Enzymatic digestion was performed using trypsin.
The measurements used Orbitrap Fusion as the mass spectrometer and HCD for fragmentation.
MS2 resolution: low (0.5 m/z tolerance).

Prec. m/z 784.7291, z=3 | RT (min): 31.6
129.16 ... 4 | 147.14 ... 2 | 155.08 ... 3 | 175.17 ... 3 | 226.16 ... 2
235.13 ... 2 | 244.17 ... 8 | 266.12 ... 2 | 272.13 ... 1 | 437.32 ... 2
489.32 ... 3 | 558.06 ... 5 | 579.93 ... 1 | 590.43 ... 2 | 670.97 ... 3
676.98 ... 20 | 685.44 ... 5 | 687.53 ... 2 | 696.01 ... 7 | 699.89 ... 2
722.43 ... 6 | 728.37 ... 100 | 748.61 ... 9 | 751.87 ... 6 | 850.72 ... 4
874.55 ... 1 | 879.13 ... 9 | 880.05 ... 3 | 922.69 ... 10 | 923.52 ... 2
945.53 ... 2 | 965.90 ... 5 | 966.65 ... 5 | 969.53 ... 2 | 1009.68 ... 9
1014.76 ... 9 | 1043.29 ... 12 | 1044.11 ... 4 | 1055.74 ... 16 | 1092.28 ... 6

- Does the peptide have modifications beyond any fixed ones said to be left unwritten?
  No modifications to list.

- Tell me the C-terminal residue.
  R, that is, arginine.

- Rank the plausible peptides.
  VAPGPSSGCTPGQVPGSSALSSPRR
Est. probability: 0.99

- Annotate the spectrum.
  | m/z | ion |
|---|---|
| 175.17 | y(1) |
| 558.06 | y(11)++ |
| 748.61 | y(15)++ |
| 850.72 | y(17)++ |
| 879.13 | y(18)++ |
| 922.69 | y(19)++ |
| 965.90 | y(20)++ |
| 1014.76 | y(21)++ |
| 676.98 | y(21)+++ |
| 1043.29 | y(22)++ |
| 696.01 | y(22)+++ |
| 728.37 | y(23)+++ |
| 751.87 | y(24)+++ |

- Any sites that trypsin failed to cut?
  Cleavage did not occur after R24; the total is 1.

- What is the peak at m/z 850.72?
  At m/z 850.72: y(17)++, corresponding to the last 17 residues (CTPGQVPGSSALSSPRR), charge 2+.

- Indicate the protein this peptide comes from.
  Neuron navigator 1 (Nav1, Q8CH77), residues 1359 to 1383.